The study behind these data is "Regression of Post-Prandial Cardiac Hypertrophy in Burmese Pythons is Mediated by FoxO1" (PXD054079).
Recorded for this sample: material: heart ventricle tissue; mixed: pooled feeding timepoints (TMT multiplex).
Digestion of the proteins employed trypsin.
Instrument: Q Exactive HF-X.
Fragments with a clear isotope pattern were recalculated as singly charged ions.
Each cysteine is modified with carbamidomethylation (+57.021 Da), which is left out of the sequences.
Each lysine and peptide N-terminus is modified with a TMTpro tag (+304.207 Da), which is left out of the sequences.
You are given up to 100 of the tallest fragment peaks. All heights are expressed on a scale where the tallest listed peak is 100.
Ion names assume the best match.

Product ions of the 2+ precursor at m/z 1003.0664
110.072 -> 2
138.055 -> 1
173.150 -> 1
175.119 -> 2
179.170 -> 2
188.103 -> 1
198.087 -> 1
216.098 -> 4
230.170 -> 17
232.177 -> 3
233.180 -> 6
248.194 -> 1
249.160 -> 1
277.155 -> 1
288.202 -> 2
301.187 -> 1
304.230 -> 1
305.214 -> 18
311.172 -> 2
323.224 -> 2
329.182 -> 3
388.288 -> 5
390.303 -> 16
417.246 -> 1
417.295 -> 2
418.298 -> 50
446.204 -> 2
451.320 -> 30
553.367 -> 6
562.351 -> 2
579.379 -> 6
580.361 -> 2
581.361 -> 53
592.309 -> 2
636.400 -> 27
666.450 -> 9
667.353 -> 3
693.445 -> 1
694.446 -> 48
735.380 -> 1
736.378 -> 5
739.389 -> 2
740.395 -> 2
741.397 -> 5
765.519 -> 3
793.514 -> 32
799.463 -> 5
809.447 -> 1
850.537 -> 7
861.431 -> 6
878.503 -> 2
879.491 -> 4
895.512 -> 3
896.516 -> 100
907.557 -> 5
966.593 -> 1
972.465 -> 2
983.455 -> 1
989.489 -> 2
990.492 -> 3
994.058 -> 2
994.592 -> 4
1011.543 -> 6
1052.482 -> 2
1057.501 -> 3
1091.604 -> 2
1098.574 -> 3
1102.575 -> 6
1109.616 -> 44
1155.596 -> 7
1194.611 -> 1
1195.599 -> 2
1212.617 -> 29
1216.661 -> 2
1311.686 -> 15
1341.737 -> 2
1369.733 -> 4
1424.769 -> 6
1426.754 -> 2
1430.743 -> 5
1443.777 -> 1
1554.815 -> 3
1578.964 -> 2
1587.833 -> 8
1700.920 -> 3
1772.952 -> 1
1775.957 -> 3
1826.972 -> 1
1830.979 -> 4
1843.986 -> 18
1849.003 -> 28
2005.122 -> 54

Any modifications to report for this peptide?
The answer is no.

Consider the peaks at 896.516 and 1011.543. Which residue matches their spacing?
Observed 115.027, residue mass 115.027, matched to aspartate (D).

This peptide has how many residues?
Its length is 13 residues.

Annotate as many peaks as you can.
451.320: y1 +K, 579.379: y2 +Q, 636.400: y3 +G, 799.463: y4 +Y, 896.516: y5 +P, 1011.543: y6 +D, 1098.574: y7 +S, 1155.596: y8 +G, 1212.617: y9 +G, 1311.686: y10 +V, 1424.769: y11 +I, 1587.833: y12 +Y, 418.298: b1 +L, 581.361: b2 +Y, 694.446: b3 +I, 793.514: b4 +V, 850.537: b5 +G, 907.557: b6 +G, 994.592: b7 +S, 1109.616: b8 +D, 1369.733: b10 +PY, 1426.754: b11 +G, 1554.815: b12 +Q, 562.351: y2-17, 879.491: y5-17, 1194.611: y9-18, 1195.599: y9-17, 1091.604: b8-18, 390.303: a1, 553.367: a2, 666.450: a3, 765.519: a4, 966.593: a7, 1341.737: a10, 994.058: parent-18^2, 2005.122: parent, 249.160: int(YI-28), 277.155: int(YI), 446.204: int(PYGQ), 305.214: tag ion

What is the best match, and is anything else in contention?
- LYIVGGSDPYGQK [99%]

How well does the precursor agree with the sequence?
theoretical_mz=1003.0661; error=+0.3 ppm.

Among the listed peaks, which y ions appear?
y1, y2, y3, y4, y5, y6, y7, y8, y9, y10, y11 and y12.

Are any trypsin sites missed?
Zero.

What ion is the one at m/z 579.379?
The annotation at m/z 579.379 is y2, which stands for the last 2 residues (QK), charge 1+.